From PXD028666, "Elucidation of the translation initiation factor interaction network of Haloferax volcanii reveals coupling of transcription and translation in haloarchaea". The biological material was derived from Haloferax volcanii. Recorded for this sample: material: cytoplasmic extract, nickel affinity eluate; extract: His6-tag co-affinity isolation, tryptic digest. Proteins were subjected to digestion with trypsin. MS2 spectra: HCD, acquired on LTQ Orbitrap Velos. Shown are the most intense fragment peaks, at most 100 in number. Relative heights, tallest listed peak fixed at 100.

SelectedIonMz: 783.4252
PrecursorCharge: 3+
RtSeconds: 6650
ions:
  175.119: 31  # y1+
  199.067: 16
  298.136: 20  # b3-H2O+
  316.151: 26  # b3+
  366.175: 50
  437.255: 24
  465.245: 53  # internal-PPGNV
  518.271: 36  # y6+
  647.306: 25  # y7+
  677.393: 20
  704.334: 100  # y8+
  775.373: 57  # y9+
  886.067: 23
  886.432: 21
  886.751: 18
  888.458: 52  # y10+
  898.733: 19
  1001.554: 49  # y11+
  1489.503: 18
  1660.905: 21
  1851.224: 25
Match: LDSIIGGGAPPGNVVLLAGESGAGAR (confidence 90%)
Modifications: none
Precursor mass error: +1.8 ppm
Bond coverage: 8 of 25